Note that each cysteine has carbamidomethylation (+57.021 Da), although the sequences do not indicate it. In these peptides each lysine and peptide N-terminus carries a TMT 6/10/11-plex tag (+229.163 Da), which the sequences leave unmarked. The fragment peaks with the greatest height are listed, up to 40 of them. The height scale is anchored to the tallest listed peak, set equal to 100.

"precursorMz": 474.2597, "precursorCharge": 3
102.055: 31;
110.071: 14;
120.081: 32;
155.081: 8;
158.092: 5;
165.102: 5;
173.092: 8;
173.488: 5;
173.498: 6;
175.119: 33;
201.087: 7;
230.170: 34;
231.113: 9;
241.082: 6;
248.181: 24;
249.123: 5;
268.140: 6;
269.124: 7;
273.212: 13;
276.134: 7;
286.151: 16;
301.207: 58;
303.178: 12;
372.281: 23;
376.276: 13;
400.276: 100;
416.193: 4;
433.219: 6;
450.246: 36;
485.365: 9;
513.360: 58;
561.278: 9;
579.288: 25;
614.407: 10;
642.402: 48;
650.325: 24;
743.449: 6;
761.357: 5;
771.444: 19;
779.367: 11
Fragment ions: y(1) 175.119 | y(2) 303.178 | y(3) 450.246 | y(4) 579.288 | y(5) 650.325 | y(6) 779.367 | b(1) 301.207 | b(2) 400.276 | b(3) 513.360 | b(4) 642.402 | b(5) 771.444 | y(1)-NH3 158.092 | y(2)-NH3 286.151 | y(3)-NH3 433.219 | y(4)-H2O 561.278 | y(6)-H2O 761.357 | a(1) 273.212 | a(2) 372.281 | a(3) 485.365 | a(4) 614.407 | a(5) 743.449 | int. EA-CO 173.092 | int. EA 201.087 | int. FQ 276.134 | imm. E 102.055 | imm. F 120.081 | intact tag 230.170
Peptide candidates:
1) AVLEEAEFQR, confident
Precursor error: +0.8 ppm; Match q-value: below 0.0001; Neutral mass: 1419.757 Da

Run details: The material is from Sus scrofa domesticus. Sample details: strain: Large White; material: myocardial tissue. Proteins were cut into peptides with trypsin. Instrument: Orbitrap Fusion (fragmentation by HCD).